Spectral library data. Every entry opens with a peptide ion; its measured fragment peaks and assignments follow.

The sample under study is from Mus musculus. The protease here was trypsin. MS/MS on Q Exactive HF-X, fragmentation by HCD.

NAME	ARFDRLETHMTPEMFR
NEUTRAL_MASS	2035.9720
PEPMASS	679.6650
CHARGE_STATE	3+
1185.552	15.1
1178.591	9.5
1149.507	8.9
1048.471	8.3 "y_8+"
1026.509	9.7
972.487	16.6 "b_8-NH3+"
932.438	13.8
911.409	26.7 "y_7+"
905.425	17.4 "y_14++"
876.438	12.1
871.437	13.4 "b_7-NH3+"
858.404	17.6 "b_14++"
844.417	17.5
792.883	41.2 "b_13++"
780.369	30.0 "y_6+"
774.378	19.3 "y_12++"
771.399	64.1
725.370	18.9
589.276	64.7
578.305	25.7
563.791	14.9 "b_9++"
555.280	17.5 "b_9-NH3++"
507.268	18.3
490.239	19.2 "b_4+"
485.284	12.6
453.228	22.8 "y_3+"
444.738	16.7 "b_7++"
350.219	18.9
272.171	44.7
260.196	12.1
251.150	21.3
239.114	11.6 "internal TH"
211.119	17.2 "b_2-NH3+"
201.123	14.4
185.165	14.3
175.119	100.0 "y_1+"
171.113	19.2
159.092	12.8
147.113	20.5
143.118	20.3
//
P(correct): 99%

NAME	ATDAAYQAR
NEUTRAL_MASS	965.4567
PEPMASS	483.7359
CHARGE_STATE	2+
838.405	33.4
820.398	5.2
794.380	38.4 "y_7+"
756.356	7.5
737.359	23.4
700.375	12.8
689.361	7.0
679.352	25.3 "y_6+"
622.331	23.7
608.315	31.7 "y_5+"
587.288	12.2
561.302	7.4
540.290	10.2
537.278	35.3 "y_4+"
523.903	10.8
475.252	15.5
399.236	13.4
374.214	8.1 "y_3+"
371.242	6.2
359.161	10.0
329.192	11.2
300.297	6.1
288.118	18.4 "b_3+"
272.171	24.3
270.109	17.2 "b_3-H2O+"
269.105	13.7
255.145	16.9
217.083	10.5
175.119	34.1 "y_1+"
173.092	24.5 "b_2+"
145.097	36.7 "a_2+"
129.103	92.6
127.087	20.2
110.072	31.4
86.097	19.5
84.081	100.0
84.045	11.4 "immonium Q-NH3"
74.061	8.5 "immonium T"
72.081	27.7
70.066	52.7
//
P(correct): 99%

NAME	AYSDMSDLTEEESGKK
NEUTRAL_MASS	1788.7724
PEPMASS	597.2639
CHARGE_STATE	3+
1222.581	11.1 "y_11+"
1135.546	7.5 "y_10+"
1067.548	2.4
1020.517	7.4 "y_9+"
953.430	2.3
907.437	20.4 "y_8+"
904.499	19.3
887.400	6.6
850.894	18.4
807.869	11.6
807.387	13.0
806.389	11.5 "y_7+"
780.330	6.2
778.343	10.9 "y_14++"
728.347	5.7
724.329	7.3
697.334	6.4
677.818	3.9
677.337	8.8
644.386	10.2
600.274	4.0
590.947	11.4
473.228	2.6
464.728	7.9
452.753	9.2
419.261	5.6 "y_4+"
360.235	3.2
349.169	3.0
334.107	7.5 "internal SDM"
332.228	2.4 "y_3+"
298.117	5.0
235.108	10.1 "b_2+"
219.080	4.7 "internal MS"
207.113	52.2 "a_2+"
203.066	5.4 "internal SD"
175.119	22.7
157.061	7.7
147.113	6.8 "y_1+"
136.076	100.0 "immonium Y"
129.102	24.0 "y_1-H2O+"
//
P(correct): 99%

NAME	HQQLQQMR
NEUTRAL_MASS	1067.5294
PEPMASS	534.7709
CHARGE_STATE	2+
931.479	16.2 "y_7+"
914.456	2.6 "y_7-NH3+"
882.438	3.8
826.442	21.1
803.417	21.5 "y_6+"
786.396	2.7 "y_6-NH3+"
767.423	1.9
729.391	2.8
680.354	2.1
675.359	6.9 "y_5+"
658.316	1.5
628.334	2.6
562.277	4.6 "y_4+"
517.255	12.7
514.298	5.0
476.247	2.6
457.235	4.9
434.217	3.3 "y_3+"
413.724	8.1
394.182	2.1 "b_3+"
376.173	4.0 "b_3-H2O+"
349.653	1.8
347.204	1.6
306.160	2.3 "y_2+"
301.129	3.6
275.125	3.8
266.125	15.0 "b_2+"
249.098	10.5 "b_2-NH3+"
248.114	3.9 "b_2-H2O+"
242.187	6.2
240.098	3.0
175.119	15.6 "y_1+"
155.093	13.0
147.113	7.8
136.076	8.8
129.102	100.0
110.072	70.7 "immonium H"
86.097	7.1 "immonium L/I"
84.081	17.5
84.045	1.9 "immonium Q-NH3"
//
P(correct): 99%